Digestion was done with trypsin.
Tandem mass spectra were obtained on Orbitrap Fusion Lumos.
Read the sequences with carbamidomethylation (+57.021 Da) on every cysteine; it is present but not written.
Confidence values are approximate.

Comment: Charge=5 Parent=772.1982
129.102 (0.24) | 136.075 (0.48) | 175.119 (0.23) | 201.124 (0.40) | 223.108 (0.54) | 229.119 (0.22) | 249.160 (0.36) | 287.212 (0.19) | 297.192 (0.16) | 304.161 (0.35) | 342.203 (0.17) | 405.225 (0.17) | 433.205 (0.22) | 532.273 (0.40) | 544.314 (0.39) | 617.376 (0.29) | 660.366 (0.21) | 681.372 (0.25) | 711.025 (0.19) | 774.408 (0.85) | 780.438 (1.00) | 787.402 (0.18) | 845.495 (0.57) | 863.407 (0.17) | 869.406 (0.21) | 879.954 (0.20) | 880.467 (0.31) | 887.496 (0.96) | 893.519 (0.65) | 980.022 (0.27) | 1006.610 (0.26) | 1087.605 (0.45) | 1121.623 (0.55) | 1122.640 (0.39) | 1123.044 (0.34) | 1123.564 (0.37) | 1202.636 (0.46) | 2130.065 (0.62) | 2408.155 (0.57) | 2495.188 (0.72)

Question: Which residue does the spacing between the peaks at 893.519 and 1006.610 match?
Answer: With a residue mass of 113.084, leucine or isoleucine (L/I) matches the gap of 113.091.

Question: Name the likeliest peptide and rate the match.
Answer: IYPHGLVLLDLQSYDGDAQGKEEIDSILNKVEER
Assignment confidence: 99%
Close rivals: nothing close

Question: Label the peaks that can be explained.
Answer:
  175.119 y1
  304.161 y2
  433.205 y3
  532.273 y4
  660.366 y5
  774.408 y6
  887.496 y7
  1087.605 y9
  544.314 y9 2+
  1202.636 y10
  787.402 y13 2+
  879.954 y15 2+
  2130.065 y19
  1123.044 y20 2+
  2408.155 y21
  2495.188 y22
  681.372 b6
  780.438 b7
  893.519 b8
  1006.610 b9
  1121.623 b10
  249.160 a2
  201.124 internal-SI
  229.119 internal-LD
  342.203 internal-LLD
  405.225 internal-PHGL
  617.376 internal-PHGLVL
  136.075 immonium Y

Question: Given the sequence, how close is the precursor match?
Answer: The calculated m/z comes out at 772.1979, for an error of +0.4 ppm.

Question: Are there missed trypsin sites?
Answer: Count: 2. Location: after K21 and K30.

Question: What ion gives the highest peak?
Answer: Ion: b7. m/z: 780.438. Corresponds to the first 7 residues (IYPHGLV), charge 1+.

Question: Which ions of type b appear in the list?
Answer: b6, b7, b8, b9 and b10.